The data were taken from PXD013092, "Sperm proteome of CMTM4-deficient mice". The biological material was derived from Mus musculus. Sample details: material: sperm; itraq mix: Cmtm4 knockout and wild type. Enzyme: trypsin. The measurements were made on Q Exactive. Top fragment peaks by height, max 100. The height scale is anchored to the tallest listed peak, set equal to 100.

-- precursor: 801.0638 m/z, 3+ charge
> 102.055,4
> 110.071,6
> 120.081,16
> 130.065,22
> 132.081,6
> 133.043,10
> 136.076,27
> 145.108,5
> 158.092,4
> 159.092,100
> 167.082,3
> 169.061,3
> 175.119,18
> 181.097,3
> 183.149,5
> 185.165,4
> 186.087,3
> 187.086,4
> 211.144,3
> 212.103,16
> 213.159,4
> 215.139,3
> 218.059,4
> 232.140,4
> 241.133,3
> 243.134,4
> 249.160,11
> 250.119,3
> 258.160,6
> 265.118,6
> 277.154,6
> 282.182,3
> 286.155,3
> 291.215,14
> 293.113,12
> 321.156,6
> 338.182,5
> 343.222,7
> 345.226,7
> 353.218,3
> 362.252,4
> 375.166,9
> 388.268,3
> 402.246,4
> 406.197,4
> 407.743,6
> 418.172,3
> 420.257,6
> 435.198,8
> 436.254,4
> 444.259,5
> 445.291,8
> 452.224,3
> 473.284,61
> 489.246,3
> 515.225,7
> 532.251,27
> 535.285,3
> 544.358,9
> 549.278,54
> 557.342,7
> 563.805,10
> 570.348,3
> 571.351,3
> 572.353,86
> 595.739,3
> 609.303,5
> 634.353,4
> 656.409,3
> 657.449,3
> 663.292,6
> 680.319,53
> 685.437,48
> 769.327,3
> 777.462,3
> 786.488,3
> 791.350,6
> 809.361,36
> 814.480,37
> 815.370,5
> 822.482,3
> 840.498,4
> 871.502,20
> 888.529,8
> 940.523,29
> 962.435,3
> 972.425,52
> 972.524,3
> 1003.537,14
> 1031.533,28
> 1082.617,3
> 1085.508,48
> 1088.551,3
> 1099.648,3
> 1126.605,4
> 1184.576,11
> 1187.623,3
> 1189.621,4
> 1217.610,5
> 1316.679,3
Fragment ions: 175.119: y1 +R; 338.182: y2 +Y; 452.224: y3 +N; 549.278: y4 +P; 680.319: y5 +M; 809.361: y6 +E; 972.425: y7 +Y; 1085.508: y8 +L; 1184.576: y9 +V; 232.140: b1 +(+144.10)-S; 345.226: b2 +L; 473.284: b3 +Q; 572.353: b4 +V; 685.437: b5 +L; 814.480: b6 +E; 871.502: b7 +G; 1031.533: b8 +C(+57.02); 1217.610: b9 +W; 1316.679: b10 +V; 158.092: y1-17; 321.156: y2-17; 435.198: y3-17; 532.251: y4-17; 663.292: y5-17; 791.350: y6-18; 445.291: a3; 544.358: a4; 786.488: a6; 1003.537: a8; 1189.621: a9; 185.165: VL-28 internal; 212.103: PN internal; 213.159: VL internal; 215.139: LE-28 internal; 218.059: GC(+57.02) internal; 243.134: LE internal; 249.160: LY-28 internal; 258.160: WV-28 internal; 265.118: YE-28 internal; 277.154: LY internal; 286.155: WV internal; 293.113: YE internal; 375.166: PNY internal; 406.197: LYE internal; 102.055: immonium E; 133.043: immonium C(cam); 136.076: immonium Y; 159.092: immonium W; 145.108: cleaved tag
Best hit: (+144.10)-SLQVLEGC(+57.02)WVLYEMPNYR
How sure: secure
Runners-up: none
Formula: C106[13C]3H165N26[15N]O30S2
Precursor error: -1.3 ppm
Matched intensity: 77%
From protein: Gamma-crystallin C (Crygc, Q61597)
Location: 123-140
Observed mass: 2400.170 Da